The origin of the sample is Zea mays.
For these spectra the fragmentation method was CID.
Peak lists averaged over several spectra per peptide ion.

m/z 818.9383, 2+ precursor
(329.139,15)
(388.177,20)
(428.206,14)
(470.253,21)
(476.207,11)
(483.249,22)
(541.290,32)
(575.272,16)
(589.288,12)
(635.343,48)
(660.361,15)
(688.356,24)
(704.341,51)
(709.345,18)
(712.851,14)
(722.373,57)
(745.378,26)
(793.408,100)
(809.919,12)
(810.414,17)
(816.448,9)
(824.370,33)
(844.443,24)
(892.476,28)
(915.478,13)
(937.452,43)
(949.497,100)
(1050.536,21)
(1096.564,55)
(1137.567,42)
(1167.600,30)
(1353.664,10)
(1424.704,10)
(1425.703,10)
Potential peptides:
1) VIAGEAFGVASPVYTR	firm, 99%
Monoisotopic mass: 1635.8621 Da | Stretches of unproven order: V1-I2, G4-E5, P12-R16
Matched peaks:
635.343	y5
722.373	y6
793.408	y7
892.476	y8
949.497	y9
1096.564	y10
1167.600	y11
1353.664	y13
1424.704	y14
712.851	y14^2
470.253	b5
541.290	b6
688.356	b7
745.378	b8
844.443	b9
915.478	b10
704.341	y14-NH3^2
660.361	a7
816.448	a9
809.919	p-H2O^2
810.414	p-NH3^2
329.139	int(AGEA)
1425.703	y14+i